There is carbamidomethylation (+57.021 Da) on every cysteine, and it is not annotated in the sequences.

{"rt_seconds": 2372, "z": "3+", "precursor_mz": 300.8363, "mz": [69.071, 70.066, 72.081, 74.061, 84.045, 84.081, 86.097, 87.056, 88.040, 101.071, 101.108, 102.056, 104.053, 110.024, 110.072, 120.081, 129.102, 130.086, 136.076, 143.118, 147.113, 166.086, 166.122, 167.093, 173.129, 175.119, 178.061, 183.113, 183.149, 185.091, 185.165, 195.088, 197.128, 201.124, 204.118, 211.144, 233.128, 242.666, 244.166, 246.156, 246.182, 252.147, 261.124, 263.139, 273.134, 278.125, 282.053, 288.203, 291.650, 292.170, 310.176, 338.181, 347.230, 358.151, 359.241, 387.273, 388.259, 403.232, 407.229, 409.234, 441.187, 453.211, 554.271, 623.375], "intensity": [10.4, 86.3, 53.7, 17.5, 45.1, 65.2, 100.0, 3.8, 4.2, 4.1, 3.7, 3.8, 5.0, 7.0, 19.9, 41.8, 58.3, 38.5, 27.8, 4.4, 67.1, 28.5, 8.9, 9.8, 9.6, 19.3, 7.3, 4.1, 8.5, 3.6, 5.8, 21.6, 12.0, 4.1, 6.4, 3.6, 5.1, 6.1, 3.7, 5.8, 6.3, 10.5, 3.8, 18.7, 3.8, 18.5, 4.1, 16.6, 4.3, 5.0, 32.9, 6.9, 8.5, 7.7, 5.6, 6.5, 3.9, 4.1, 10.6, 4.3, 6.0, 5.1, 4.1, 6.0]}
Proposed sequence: T(-h2o)GHYLTVK
Estimated probability: 0.90
Could also be: none close
Modified residues: dehydration on T1
Calculated monoisotopic mass: 899.4865 Da
Explained intensity: 49%
Cleavages seen: 6 of 7
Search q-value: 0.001
Order not fixed by the main ion series: G2-H3
Marked peaks: immonium L/I at 86.097, y1+ at 147.113, immonium K-NH3 at 84.081, y1-H2O+ at 129.102, immonium V at 72.081, y1-NH3+ at 130.086, immonium Y at 136.076, immonium H at 110.072, b3+ at 278.125, y1++ at 74.061, y3+ at 347.230, int(GHY) at 358.151, y2+ at 246.182, b4+ at 441.187, y5+ at 623.375, y7++ at 409.234, b5+ at 554.271, immonium K at 101.108

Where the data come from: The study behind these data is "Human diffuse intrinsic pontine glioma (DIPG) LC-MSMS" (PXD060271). Taxonomy: Homo sapiens. The study examines how H3.3K27M oncohistones drive CREB5/ID1 expression to sustain stem-like states in diffuse intrinsic pontine glioma (DIPG) cells, and how CREB5 works with the chromatin remodeler BRG1. This dataset is an anti-Flag immunoprecipitation mass spectrometry experiment in DIPG cells, comparing a Flag-tagged bait with an empty vector control. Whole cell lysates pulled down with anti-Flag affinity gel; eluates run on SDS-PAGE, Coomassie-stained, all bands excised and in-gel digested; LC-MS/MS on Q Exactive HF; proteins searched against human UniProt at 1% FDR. Experimental condition: material: cells; extract: anti-Flag immunoprecipitation. Proteins were subjected to digestion with trypsin. MS2 spectra: HCD, acquired on Q Exactive HF.